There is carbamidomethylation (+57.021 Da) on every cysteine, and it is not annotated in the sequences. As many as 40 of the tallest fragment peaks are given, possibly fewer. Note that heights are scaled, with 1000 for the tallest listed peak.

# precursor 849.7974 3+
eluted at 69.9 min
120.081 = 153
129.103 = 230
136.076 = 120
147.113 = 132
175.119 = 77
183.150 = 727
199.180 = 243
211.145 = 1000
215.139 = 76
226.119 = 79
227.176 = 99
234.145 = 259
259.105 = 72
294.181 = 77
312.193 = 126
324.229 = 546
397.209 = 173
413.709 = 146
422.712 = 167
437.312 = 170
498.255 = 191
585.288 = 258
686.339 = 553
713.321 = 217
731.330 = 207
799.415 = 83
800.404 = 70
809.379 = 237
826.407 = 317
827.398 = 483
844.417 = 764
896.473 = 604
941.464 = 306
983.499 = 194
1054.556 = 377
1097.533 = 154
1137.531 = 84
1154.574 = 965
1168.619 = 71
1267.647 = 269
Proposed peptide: VSGSNANTIPIIILGNSPITSTYSK (confidence 99%)
Theoretical neutral mass: 2546.3592 Da
Mass error: +4.4 ppm
Residues whose order the peaks leave open: V1-T8
What each peak is:
* 129.10 = y1-H2O
* 136.08 = Imm-Y
* 147.11 = y1
* 183.15 = internal-IP-CO
* 199.18 = internal-II-CO
* 211.15 = internal-IP
* 215.14 = internal-TI
* 226.12 = b3-H2O
* 227.18 = internal-II
* 234.15 = y2
* 259.11 = internal-GSN
* 294.18 = internal-TIP-H2O
* 312.19 = internal-TIP
* 324.23 = internal-IPI
* 397.21 = y3
* 437.31 = internal-IPII
* 498.26 = y4
* 585.29 = y5
* 686.34 = y6
* 713.32 = b8-H2O
* 731.33 = b8
* 799.42 = y7
* 826.41 = b9-H2O
* 827.40 = b9-NH3
* 844.42 = b9
* 896.47 = y8
* 941.46 = b10
* 983.50 = y9
* 1054.56 = b11
* 1097.53 = y10
* 1137.53 = y11-NH3
* 1154.57 = y11
* 1267.65 = y12

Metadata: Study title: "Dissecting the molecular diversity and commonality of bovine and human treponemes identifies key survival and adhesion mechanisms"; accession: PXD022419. The sample: material: cell pellet. Proteolytic enzyme: trypsin. Instrument used: Q Exactive.